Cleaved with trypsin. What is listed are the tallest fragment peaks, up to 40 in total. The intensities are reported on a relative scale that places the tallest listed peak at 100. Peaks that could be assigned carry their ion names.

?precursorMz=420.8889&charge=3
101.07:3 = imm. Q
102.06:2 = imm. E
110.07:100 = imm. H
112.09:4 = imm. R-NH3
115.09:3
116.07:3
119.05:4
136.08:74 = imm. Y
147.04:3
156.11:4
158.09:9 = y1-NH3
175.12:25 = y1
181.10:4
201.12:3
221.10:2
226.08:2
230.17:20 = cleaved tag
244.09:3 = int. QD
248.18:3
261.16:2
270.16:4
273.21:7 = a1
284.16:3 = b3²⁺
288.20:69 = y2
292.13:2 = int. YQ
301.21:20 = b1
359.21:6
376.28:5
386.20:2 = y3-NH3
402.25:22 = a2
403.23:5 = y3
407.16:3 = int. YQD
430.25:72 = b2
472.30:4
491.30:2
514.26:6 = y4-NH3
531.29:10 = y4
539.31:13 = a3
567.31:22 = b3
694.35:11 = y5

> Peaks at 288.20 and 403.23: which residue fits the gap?
The spacing comes out at 115.03. That corresponds to aspartate (D), residue mass 115.03.

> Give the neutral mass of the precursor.
1259.645 Da, found by subtracting 1.00728 from the m/z and multiplying the difference by 3.

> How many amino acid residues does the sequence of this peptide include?
Peptide length = 8 residues.

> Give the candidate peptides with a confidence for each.
(tmt)-AEHYQDLR (0.99)